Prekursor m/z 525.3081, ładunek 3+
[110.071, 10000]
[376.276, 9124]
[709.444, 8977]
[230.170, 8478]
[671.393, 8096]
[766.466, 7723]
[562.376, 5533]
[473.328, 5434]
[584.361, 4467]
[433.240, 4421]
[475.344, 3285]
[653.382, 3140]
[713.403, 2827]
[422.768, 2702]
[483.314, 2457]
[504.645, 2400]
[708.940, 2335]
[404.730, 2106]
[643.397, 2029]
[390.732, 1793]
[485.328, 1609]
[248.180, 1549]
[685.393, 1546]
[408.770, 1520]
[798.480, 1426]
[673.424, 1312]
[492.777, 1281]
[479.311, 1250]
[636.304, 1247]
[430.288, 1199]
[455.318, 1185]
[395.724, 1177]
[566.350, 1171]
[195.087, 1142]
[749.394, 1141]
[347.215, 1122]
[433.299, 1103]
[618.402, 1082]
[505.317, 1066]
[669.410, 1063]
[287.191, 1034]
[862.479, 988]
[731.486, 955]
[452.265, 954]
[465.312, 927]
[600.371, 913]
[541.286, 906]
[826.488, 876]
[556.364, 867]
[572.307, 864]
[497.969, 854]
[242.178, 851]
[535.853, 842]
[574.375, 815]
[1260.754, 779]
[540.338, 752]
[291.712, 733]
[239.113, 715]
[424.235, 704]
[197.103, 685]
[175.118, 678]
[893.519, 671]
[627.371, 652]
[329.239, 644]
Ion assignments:
376.276,y(1) +K[TMT6plex]
475.344,y(2) +V
562.376,y(3) +S
709.444,y(4) +F
766.466,y(5) +G
452.265,y(6) 2+ +H
287.191,b(1) +[TMT6plex]-G
483.314,b(3) +PV
584.361,b(4) +T
671.393,b(5) +S
404.730,b(6) 2+ +H
433.240,b(7) 2+ +G
566.350,b(4)-H2O
653.382,b(5)-H2O
395.724,b(6)-H2O 2+
424.235,b(7)-H2O 2+
541.286,b(9)-H2O 2+
455.318,a(3)
556.364,a(4)
643.397,a(5)
195.087,internal HG
110.071,imm(H)
230.170,tag ion
Assignment: [TMT6plex]-GPVTSHGFSVK[TMT6plex] (prob. 99%)
Modified residues: a TMT 6/10/11-plex tag on the N-terminus and a TMT 6/10/11-plex tag on K11
Chemical formula: C66[13C]8H118N16[15N]2O19
Theoretical neutral mass: 1572.9030 Da
Precursor error: -0.3 ppm
Intensity explained: 63%
Observed mass: 1572.902 Da
Order taken from the database: P2-V3

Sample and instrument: Species in the dataset: Homo sapiens and Mus musculus. Proteins were digested with trypsin. The fragments were produced by HCD.